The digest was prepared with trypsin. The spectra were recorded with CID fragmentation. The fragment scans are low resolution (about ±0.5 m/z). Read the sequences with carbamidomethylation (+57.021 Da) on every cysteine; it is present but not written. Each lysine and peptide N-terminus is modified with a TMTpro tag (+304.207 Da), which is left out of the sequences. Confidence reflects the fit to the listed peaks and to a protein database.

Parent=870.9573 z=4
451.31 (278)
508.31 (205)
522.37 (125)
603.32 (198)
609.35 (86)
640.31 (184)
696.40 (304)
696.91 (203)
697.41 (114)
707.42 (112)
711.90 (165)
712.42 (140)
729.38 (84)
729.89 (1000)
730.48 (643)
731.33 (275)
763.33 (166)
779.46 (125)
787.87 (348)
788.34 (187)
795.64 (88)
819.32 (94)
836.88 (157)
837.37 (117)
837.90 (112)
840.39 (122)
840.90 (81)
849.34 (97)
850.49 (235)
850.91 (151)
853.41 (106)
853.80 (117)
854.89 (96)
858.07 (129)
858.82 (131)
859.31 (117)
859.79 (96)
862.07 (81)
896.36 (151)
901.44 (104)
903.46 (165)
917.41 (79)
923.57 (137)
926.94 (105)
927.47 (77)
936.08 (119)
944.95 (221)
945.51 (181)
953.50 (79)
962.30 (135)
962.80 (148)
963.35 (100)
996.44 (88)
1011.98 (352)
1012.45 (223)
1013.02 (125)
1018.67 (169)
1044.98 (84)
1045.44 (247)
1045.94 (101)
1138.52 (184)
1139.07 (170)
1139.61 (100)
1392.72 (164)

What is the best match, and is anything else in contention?
GQDGLQNDFLSISEDVPRPPDTVSTGK
Match probability: 99%

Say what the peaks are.
- y11^2, 729.89
- b16^2, 1011.98
- y4, 696.40
- y1, 451.31
- y15^2, 944.95
- y2, 508.31
- y9^2, 603.32
- b18^2, 1138.52
- b6, 903.46
- b10, 1392.72
- y13^2, 836.88
- y12^2, 779.46
- b13^2, 840.39
- y14^2, 901.44
- y3, 609.35
- y17^2, 1044.98

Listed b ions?
b6, b10, b13, b16 and b18.